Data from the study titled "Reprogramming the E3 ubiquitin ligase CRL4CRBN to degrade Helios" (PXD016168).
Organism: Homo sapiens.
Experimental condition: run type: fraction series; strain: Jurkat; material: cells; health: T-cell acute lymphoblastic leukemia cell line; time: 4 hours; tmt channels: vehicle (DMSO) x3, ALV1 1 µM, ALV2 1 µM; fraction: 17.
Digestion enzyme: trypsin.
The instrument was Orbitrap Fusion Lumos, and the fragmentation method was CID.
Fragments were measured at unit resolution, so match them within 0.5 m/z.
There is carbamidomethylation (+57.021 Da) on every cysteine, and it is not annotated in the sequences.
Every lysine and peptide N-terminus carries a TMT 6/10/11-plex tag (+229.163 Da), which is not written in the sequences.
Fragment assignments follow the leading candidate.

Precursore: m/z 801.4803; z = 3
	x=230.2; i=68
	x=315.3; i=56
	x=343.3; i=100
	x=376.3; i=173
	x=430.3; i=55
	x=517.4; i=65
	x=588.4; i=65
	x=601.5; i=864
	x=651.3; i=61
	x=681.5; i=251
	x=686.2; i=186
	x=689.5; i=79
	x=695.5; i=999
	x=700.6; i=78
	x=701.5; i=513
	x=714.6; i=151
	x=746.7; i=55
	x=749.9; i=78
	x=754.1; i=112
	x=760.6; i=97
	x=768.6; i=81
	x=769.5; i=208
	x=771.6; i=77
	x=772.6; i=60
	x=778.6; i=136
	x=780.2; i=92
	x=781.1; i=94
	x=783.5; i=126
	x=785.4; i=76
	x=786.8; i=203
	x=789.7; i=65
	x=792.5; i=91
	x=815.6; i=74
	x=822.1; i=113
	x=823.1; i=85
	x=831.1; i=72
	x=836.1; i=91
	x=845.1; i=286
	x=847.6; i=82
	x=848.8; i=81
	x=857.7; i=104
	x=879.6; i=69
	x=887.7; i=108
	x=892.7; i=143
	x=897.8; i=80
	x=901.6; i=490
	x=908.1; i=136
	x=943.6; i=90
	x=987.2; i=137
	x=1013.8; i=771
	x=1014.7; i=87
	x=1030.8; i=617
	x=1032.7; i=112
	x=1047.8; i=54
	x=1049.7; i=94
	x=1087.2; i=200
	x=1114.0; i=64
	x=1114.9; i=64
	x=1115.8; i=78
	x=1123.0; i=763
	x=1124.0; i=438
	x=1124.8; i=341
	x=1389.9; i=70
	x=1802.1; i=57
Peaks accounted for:
376.3: y1
601.5: y3
714.6: y4
815.6: y5
1013.8: y7
686.2: y8²⁺
749.9: y9²⁺
778.6: y10²⁺
822.1: y11²⁺
857.7: y12²⁺
908.1: y13²⁺
943.6: y14²⁺
987.2: y15²⁺
1030.8: y16²⁺
343.3: b1
430.3: b2
517.4: b3
588.4: b4
689.5: b5
760.6: b6
847.6: b7
1032.7: b9
1389.9: b10
695.5: b10²⁺
845.1: b13²⁺
1802.1: b14
901.6: b14²⁺
769.5: y10-H2O²⁺
836.1: b13-H2O²⁺
892.7: b14-H2O²⁺
315.3: a1
1014.7: y7 13C
Sequence: ISSATASGQKPTTLPQK
ID confidence: high
Runners-up: none
Mods: only the fixed ones
Chemical formula: C97[13C]12H187N24[15N]3O32
Mass error: +1.7 ppm
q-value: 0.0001
From protein: Tubulin polyglutamylase TTLL5 (TTLL5, Q6EMB2)
Position in protein: 1198-1214
Protein's organism: Homo sapiens